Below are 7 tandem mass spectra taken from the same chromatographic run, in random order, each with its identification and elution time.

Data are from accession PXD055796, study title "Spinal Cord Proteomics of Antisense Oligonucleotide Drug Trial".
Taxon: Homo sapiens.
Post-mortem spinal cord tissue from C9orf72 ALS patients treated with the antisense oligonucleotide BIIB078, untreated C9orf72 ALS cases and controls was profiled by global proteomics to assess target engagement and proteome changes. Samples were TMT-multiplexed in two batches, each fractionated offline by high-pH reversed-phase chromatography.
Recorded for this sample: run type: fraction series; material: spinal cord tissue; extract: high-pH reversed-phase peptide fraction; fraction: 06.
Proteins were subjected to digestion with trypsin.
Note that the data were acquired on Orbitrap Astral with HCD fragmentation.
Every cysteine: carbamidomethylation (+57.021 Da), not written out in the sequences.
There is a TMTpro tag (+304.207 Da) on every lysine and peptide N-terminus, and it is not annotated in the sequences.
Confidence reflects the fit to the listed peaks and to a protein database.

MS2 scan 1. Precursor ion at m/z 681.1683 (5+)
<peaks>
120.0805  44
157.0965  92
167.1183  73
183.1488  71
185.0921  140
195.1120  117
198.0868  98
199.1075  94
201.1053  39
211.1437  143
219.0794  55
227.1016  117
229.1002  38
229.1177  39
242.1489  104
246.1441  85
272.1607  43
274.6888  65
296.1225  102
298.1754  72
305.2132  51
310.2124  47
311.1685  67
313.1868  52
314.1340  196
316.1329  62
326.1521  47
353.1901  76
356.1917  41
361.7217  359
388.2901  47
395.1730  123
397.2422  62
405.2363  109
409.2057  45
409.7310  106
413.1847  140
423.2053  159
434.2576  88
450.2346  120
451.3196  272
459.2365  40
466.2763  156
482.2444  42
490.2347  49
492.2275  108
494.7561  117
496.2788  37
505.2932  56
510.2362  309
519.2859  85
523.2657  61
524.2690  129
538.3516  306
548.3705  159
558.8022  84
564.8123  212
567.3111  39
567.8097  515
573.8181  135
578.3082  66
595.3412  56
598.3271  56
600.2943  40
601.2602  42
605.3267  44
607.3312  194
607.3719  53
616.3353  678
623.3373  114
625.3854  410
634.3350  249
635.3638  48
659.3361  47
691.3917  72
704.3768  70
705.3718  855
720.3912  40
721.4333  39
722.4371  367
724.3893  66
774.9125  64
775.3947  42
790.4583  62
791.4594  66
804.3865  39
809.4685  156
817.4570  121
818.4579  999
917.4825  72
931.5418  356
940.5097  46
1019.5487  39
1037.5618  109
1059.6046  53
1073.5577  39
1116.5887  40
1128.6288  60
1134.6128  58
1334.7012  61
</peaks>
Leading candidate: EAEALLQSMGLTPESPIVPPPMSPSSK
Confidence: 99%
Peak labels: 818.4579 = b5, 705.3718 = b4, 616.3353 = y9++, 567.8097 = y8++, 625.3854 = y3, 722.4371 = y4, 361.7217 = y4++, 931.5418 = b6, 510.2362 = internal PPPMS, 538.3516 = y2, 451.3196 = y1, 634.3350 = b3, 314.1340 = internal PES, 607.3312 = y9-H2O++, 423.2053 = internal PPPM, 809.4685 = y5, 211.1437 = internal PI, 413.1847 = internal PPMS, 185.0921 = internal SP, 524.2690 = internal PESPI, 227.1016 = internal PE, 195.1120 = internal PP, 623.3373 = internal PESPIV, 405.2363 = y5++, 1037.5618 = y7, 242.1489 = internal LQ, 296.1225 = internal PES-H2O, 199.1075 = internal TP, 157.0965 = internal SP-CO, 434.2576 = b1, 519.2859 = y7++, 558.8022 = y8-H2O++, 167.1183 = internal PP-CO, 298.1754 = internal SPI, 183.1488 = internal PI-CO, 791.4594 = y5-H2O, 397.2422 = internal SPIV, 316.1329 = internal PMS, 790.4583 = a5, 1334.7012 = b10, 1128.6288 = b8-H2O, 1134.6128 = y8, 505.2932 = b2, 219.0794 = internal SM, 607.3719 = y3-H2O, 1059.6046 = b7, 305.2132 = intact tag, 310.2124 = internal PIV, 326.1521 = internal PPM, 940.5097 = y6, 272.1607 = internal GLT, 1019.5487 = y7-H2O, 201.1053 = internal PM-CO, 229.1002 = internal PM
Retention time: 15.2 min

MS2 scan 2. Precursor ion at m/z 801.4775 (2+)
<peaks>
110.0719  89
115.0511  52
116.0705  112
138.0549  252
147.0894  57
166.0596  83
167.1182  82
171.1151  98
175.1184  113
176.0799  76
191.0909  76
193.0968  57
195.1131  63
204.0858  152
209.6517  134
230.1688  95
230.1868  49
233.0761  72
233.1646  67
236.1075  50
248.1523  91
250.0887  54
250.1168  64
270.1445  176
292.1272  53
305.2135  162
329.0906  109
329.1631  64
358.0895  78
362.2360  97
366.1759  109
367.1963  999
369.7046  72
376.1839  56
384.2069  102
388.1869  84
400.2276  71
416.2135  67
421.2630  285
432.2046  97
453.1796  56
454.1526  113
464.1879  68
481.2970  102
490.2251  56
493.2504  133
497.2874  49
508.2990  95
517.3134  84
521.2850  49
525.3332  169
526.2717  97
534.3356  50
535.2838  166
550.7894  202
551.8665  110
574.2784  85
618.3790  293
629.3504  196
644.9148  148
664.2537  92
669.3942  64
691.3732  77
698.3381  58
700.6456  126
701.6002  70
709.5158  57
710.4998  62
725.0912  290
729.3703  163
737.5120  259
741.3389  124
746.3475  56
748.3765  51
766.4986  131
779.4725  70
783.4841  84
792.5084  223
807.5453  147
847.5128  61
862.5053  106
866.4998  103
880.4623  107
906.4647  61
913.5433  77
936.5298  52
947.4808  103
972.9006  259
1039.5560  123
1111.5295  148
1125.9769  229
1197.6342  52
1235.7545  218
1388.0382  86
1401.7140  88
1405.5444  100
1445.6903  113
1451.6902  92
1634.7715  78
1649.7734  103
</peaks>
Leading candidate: KGVSSPAPPGP
Confidence: 95%
Peak labels: 367.1963 = y4, 618.3790 = b7++, 737.5120 = b1, 1235.7545 = b7, 270.1445 = y3, 525.3332 = b5-H2O++, 535.2838 = y6, 305.2135 = intact tag, 116.0705 = y1, 709.5158 = a1, 534.3356 = b5++
Retention time: 3.2 min

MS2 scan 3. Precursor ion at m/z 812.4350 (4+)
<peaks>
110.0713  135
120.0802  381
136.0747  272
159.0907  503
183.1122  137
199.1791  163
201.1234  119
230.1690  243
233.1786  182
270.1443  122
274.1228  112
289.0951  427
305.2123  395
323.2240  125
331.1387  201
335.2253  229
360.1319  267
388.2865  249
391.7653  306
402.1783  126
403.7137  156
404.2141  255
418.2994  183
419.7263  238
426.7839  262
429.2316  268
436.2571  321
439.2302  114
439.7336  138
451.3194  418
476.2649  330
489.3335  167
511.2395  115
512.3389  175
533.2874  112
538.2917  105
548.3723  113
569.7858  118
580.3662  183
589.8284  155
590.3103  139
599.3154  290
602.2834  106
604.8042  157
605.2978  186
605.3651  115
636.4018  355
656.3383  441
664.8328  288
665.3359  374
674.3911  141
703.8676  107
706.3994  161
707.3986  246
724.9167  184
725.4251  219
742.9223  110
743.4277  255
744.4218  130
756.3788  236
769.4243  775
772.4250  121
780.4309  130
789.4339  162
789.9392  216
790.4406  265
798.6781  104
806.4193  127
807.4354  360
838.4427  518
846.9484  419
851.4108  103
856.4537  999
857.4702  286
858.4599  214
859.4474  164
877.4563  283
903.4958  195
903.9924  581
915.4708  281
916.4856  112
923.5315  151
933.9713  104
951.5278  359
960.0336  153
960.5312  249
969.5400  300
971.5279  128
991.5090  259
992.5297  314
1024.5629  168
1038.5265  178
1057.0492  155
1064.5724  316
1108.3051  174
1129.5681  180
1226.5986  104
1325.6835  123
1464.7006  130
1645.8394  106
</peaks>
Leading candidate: MYGISLCQAILDETKGDYEK
Confidence: 99%
Peak labels: 856.4537 = b5, 769.4243 = b4, 838.4427 = b5-H2O, 656.3383 = b3, 846.9484 = y9++, 451.3194 = y1, 305.2123 = intact tag, 951.5278 = b6-H2O, 436.2571 = b1, 969.5400 = b6, 599.3154 = b2, 915.4708 = y5, 136.0747 = immonium Y, 360.1319 = internal CQA, 790.4406 = y8++ M+2, 743.4277 = y3, 960.5312 = y11++ M+1, 725.4251 = y3-H2O, 789.9392 = y8++ M+1, 858.4599 = y4, 903.4958 = y10++, 724.9167 = y7++, 580.3662 = y2, 1129.5681 = b7, 789.4339 = y8++, 960.0336 = y11++, 674.3911 = y6++, 780.4309 = y8-H2O++, 402.1783 = internal LCQ, 1325.6835 = b18-NH3++
Retention time: 13.1 min

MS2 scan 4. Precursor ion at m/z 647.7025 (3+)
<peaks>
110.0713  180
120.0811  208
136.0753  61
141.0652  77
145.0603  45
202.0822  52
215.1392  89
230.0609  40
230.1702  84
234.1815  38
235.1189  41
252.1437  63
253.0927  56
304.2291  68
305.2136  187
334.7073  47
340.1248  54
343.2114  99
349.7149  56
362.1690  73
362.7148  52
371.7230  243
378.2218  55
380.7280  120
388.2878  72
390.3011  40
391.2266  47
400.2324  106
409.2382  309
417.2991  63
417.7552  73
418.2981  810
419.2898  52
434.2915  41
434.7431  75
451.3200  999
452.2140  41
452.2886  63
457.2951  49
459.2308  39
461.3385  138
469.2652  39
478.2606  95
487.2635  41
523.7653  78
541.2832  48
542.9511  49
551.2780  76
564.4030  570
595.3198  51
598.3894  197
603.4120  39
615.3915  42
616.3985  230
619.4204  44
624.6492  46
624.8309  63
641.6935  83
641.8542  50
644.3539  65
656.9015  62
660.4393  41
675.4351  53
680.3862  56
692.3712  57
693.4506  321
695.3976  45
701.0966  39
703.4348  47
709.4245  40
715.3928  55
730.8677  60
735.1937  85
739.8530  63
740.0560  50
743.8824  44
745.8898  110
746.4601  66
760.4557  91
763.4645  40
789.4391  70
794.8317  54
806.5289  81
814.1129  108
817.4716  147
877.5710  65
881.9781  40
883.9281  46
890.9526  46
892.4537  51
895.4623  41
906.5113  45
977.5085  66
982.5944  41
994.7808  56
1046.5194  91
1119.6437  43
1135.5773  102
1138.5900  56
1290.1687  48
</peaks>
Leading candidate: LPTSGGCSALELK
Confidence: 99%
Peak labels: 451.3200 = y1, 418.2981 = b1, 564.4030 = y2, 693.4506 = y3, 616.3985 = b3, 598.3894 = b3-H2O, 305.2136 = intact tag, 817.4716 = b6, 1135.5773 = b9, 1046.5194 = b8-H2O, 760.4557 = b5, 641.6935 = precursor-H2O+++, 806.5289 = y4, 977.5085 = b7, 877.5710 = y5, 675.4351 = y3-H2O, 202.0822 = internal SGG, 703.4348 = b4, 145.0603 = internal SG, 434.2915 = y1-NH3, 390.3011 = a1
Retention time: 8.5 min

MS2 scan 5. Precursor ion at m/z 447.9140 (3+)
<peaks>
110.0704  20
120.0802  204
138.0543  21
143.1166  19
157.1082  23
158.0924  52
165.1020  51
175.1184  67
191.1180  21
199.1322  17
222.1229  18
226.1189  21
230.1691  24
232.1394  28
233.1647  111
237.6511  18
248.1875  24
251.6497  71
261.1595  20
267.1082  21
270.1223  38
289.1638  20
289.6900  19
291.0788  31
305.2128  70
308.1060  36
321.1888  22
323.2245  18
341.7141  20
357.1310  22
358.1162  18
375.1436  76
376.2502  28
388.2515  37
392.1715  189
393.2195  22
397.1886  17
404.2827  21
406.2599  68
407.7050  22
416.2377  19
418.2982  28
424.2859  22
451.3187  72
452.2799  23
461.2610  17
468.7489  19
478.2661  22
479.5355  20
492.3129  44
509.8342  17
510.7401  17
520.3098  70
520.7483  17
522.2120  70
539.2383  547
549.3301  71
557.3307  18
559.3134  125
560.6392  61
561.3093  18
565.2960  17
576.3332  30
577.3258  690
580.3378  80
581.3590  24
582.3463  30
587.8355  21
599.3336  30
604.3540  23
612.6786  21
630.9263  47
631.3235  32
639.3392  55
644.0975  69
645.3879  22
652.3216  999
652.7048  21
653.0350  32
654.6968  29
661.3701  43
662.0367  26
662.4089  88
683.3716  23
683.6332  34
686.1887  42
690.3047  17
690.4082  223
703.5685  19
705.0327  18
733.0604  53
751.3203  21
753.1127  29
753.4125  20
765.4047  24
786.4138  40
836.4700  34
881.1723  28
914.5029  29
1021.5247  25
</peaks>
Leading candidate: TNGILFCGR
Confidence: 90%
Other candidates: ANSILFCGR - 5%
More than one sequence is compatible with the scan.
Peak labels, taking the likeliest candidate: 652.3216 = y5, 577.3258 = b3, 539.2383 = y4, 690.4082 = b4, 120.0802 = immonium F, 392.1715 = y3, 559.3134 = b3-H2O, 233.1647 = internal LF-CO, 662.4089 = a4, 375.1436 = y3-NH3, 549.3301 = a3, 522.2120 = y4-NH3, 305.2128 = intact tag, 406.2599 = b1, 175.1184 = y1, 158.0924 = y1-NH3, 492.3129 = a2, 270.1223 = y4++, 308.1060 = internal FC, 232.1394 = y2, 765.4047 = y6, 157.1082 = y1-H2O, 261.1595 = internal LF
Retention time: 5.3 min

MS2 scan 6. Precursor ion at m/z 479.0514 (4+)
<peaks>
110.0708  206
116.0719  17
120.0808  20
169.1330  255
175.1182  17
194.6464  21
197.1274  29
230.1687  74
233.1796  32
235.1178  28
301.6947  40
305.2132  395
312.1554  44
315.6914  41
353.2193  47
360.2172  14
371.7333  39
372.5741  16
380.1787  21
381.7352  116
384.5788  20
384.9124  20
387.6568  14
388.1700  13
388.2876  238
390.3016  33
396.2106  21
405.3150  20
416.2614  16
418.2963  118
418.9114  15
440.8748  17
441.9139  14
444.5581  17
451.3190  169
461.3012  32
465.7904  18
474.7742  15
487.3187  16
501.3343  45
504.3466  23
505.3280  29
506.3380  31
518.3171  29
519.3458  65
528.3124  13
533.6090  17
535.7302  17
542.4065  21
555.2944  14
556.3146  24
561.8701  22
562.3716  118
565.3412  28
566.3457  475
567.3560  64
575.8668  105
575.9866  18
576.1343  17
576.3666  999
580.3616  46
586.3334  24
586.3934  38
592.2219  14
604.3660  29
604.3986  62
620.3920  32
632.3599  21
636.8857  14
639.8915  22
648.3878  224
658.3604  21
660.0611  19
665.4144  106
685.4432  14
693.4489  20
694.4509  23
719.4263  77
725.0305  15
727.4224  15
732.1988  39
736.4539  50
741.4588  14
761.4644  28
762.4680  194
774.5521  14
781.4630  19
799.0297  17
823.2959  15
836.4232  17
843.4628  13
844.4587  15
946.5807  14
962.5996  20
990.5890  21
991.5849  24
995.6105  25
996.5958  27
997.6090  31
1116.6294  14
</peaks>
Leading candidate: LTEAKPVDK
Confidence: 99%
Peak labels: 576.3666 = b5++, 566.3457 = y2, 305.2132 = intact tag, 169.1330 = internal PV-CO, 648.3878 = b3, 762.4680 = y4, 451.3190 = y1, 418.2963 = b1, 381.7352 = y4++, 665.4144 = y3, 719.4263 = b4, 519.3458 = b2, 567.3560 = b5-H2O++, 501.3343 = b2-H2O, 312.1554 = internal PVD, 390.3016 = a1, 620.3920 = a3, 197.1274 = internal PV, 504.3466 = internal AK
Retention time: 4.1 min

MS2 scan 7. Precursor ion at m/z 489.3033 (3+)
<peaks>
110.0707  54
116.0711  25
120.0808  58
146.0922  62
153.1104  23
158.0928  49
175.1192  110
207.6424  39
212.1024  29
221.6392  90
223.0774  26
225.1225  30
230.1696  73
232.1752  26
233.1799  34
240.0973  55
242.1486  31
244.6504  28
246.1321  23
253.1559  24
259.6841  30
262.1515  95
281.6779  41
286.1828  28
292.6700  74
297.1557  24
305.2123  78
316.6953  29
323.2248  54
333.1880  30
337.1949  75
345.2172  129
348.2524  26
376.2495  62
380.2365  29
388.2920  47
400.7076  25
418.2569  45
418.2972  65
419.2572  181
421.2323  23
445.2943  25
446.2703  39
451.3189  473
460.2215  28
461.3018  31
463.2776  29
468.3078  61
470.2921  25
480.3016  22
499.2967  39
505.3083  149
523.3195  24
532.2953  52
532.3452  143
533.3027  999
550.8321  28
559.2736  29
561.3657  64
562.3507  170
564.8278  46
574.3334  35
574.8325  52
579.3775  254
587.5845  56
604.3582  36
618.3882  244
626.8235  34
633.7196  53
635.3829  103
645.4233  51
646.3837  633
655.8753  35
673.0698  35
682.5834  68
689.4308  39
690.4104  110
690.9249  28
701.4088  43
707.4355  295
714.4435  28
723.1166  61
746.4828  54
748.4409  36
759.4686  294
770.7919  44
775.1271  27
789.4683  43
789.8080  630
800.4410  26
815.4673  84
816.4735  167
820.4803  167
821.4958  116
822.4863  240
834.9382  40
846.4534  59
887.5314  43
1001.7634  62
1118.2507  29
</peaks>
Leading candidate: NNLIQQK
Confidence: 98%
Peak labels: 533.3027 = b2, 646.3837 = b3, 451.3189 = y1, 707.4355 = y3, 759.4686 = b4, 579.3775 = y2, 618.3882 = a3, 419.2572 = b1, 562.3507 = y2-NH3, 505.3083 = a2, 690.4104 = y3-NH3, 305.2123 = intact tag, 561.3657 = y2-H2O, 887.5314 = b5, 281.6779 = y2-NH3++, 689.4308 = y3-H2O, 242.1486 = internal IQ
Retention time: 3.4 min